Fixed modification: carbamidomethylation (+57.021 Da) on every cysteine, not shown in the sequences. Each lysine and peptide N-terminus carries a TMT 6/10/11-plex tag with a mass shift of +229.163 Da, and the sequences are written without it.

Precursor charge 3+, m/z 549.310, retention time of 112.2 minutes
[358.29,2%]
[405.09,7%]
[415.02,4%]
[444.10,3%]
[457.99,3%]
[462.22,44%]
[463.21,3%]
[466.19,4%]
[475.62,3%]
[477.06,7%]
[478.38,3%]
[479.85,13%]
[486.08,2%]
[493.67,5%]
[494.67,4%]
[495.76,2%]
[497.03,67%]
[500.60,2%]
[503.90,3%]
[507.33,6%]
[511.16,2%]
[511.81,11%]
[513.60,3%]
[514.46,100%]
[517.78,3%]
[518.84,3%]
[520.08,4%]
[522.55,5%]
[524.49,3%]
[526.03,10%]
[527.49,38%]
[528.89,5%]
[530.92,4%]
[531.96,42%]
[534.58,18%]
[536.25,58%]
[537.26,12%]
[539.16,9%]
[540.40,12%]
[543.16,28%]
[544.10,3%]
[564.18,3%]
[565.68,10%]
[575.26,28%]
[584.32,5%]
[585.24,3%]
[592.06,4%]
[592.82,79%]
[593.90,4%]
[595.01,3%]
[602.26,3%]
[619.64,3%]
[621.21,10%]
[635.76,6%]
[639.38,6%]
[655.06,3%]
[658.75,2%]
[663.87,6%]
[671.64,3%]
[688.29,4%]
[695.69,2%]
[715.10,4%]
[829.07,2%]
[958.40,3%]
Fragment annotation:
* 405.09 = y3+
* 462.22 = y4+
* 575.26 = y5+
* 688.29 = y6+
* 602.26 = b3+
* 958.40 = b6+
* 479.85 = b6++
* 536.25 = b7++
* 592.82 = b8++
* 621.21 = b9++
* 527.49 = b7-H2O++
* 463.21 = y4+ isotope
Top hit: LCVLNEILGTER
Confidence in the match: very strong, 99%
Formula: C68[13C]4H125N18[15N]O22S; Theoretical neutral mass: 1644.9072 Da; Intensity explained: 38%; Bonds covered: 5 of 11; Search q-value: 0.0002; From protein: Phosphatidylinositol 3,4,5-trisphosphate-dependent Rac exchanger 1 protein (Prex1, Q69ZK0); Taxon: Mus musculus; Residues whose order the peaks leave open: L1-V3, L4-E6, T10-R12

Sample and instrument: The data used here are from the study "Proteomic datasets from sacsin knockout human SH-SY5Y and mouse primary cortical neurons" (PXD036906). The sample was sourced from Mus musculus. Protein digestion was performed with trypsin. Method used for fragmentation: CID. Fragment m/z values are accurate only to about 0.5.